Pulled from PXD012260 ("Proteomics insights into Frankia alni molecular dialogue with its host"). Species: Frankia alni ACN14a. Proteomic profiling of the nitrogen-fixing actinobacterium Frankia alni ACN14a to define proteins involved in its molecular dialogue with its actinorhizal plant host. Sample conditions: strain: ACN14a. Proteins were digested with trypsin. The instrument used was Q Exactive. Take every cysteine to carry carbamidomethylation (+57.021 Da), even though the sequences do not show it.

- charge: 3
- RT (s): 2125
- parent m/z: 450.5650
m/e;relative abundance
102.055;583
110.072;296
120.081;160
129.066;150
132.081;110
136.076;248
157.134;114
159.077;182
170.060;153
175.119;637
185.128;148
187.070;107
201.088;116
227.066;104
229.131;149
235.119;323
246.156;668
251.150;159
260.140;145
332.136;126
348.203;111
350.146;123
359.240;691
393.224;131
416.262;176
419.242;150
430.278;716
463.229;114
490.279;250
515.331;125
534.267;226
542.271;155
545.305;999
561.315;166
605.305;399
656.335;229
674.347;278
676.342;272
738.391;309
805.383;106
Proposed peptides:
1. DPHLAAAEDALAR (99%)
Calculated monoisotopic mass: 1348.6735 Da
Precursor error: -0.3 ppm
Protein match: Thioredoxin (FRAAL5903, Q0RDE1)
Measured neutral mass: 1348.673 Da
Residues the ladder does not order: D1-H3
Assignments: 175.12 y1+; 246.16 y2+; 359.24 y3+; 430.28 y4+; 545.31 y5+; 674.35 y6+; 350.15 b3+; 463.23 b4+; 534.27 b5+; 605.31 b6+; 676.34 b7+; 805.38 b8+; 229.13 y2-NH3+; 656.34 y6-H2O+; 332.14 b3-H2O+; 157.13 int. LA-CO; 159.08 int. DA-CO; 185.13 int. LA; 187.07 int. DA; 201.09 int. AE; 235.12 int. PH; 251.15 int. HL; 348.20 int. PHL; 393.22 int. HLAA; 419.24 int. PHLA; 490.28 int. PHLAA; 561.32 int. PHLAAA; 102.06 immonium E; 110.07 immonium H